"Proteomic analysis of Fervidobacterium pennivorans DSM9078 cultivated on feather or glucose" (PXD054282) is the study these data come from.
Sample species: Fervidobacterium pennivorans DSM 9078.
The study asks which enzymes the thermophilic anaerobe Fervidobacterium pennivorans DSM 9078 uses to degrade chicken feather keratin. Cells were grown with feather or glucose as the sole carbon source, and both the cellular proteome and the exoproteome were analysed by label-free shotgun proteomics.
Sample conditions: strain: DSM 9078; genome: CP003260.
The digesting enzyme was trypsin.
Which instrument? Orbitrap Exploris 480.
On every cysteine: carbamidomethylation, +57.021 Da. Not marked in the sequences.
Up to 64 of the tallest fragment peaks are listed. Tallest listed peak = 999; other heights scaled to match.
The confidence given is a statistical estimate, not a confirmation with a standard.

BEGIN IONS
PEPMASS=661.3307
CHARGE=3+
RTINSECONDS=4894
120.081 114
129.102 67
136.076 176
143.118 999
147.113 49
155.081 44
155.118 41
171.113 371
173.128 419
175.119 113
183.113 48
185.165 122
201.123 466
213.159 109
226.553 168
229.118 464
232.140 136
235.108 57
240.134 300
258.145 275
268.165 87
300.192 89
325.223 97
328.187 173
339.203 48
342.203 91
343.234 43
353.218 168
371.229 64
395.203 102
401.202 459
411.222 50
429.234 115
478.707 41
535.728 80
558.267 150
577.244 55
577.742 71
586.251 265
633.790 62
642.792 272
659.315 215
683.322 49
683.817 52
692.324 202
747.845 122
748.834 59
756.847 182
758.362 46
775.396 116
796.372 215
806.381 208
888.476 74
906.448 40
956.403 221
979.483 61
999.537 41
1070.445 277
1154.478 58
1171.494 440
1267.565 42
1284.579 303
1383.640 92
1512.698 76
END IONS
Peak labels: [(143.118, "a2"), (201.123, "internal-IS"), (229.118, "internal-VE"), (1171.494, "y9"), (173.128, "internal-IS-CO"), (171.113, "b2"), (1284.579, "y10"), (240.134, "b3-H2O"), (1070.445, "y8"), (258.145, "b3"), (642.792, "y10++"), (586.251, "y9++"), (956.403, "y7"), (659.315, "y5"), (796.372, "y6"), (806.381, "y13++"), (692.324, "y11++"), (756.847, "y12++"), (136.076, "immonium Y"), (328.187, "internal-VEV"), (353.218, "b4-H2O"), (558.267, "y4"), (232.140, "y2"), (747.845, "y12-H2O++"), (185.165, "internal-IV-CO"), (429.234, "internal-SIVE"), (175.119, "y1"), (213.159, "internal-IV"), (395.203, "y3"), (1383.640, "y11"), (342.203, "internal-IVE"), (300.192, "internal-SIV"), (535.728, "y8++"), (1512.698, "y12"), (577.742, "y9-NH3++"), (371.229, "b4"), (633.790, "y10-H2O++"), (577.244, "y9-H2O++"), (683.817, "y11-NH3++"), (683.322, "y11-H2O++"), (183.113, "internal-IS-H2O"), (343.234, "a4"), (478.707, "y7++"), (906.448, "y15++")]
ID: GISIVEVLTNCHTYYGR (99%)
Elemental formula: C87H136N24O27S
Calculated mass: 1980.9727 Da
Matched intensity: 83%
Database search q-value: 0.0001
Protein: 2-oxoacid:ferredoxin oxidoreductase, beta subunit (Ferpe_1137, H9UCJ5)